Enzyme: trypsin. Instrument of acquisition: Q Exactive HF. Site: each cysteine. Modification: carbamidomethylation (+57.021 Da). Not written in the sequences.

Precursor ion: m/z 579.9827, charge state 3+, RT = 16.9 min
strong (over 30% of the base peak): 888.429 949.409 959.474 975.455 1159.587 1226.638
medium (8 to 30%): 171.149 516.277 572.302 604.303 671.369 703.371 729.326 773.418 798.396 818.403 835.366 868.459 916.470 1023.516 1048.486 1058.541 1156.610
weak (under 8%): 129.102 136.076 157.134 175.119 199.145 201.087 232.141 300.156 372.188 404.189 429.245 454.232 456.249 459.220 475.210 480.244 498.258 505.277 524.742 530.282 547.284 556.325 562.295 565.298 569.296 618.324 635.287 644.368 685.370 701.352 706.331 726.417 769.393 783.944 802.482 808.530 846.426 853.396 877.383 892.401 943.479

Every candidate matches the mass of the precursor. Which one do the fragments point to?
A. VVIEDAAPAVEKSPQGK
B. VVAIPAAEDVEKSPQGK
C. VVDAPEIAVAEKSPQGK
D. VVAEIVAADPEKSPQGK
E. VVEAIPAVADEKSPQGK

Chosen: E (VVEAIPAVADEKSPQGK). Number of matched b and y ions: 5 for A, 5 for B, 5 for C, 6 for D and 11 for E.

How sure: 0.99
Explained peaks: y4 (429.245); y5 (516.277); y6 (644.368); y7 (773.418); y8 (888.429); y9 (959.474); y9^2 (480.244); y10 (1058.541); y11^2 (565.298); y12 (1226.638); b2 (199.145); y1-18 (129.102); y5-18 (498.258); a2 (171.149); int(VEA) (300.156); int(PAVAD) (454.232)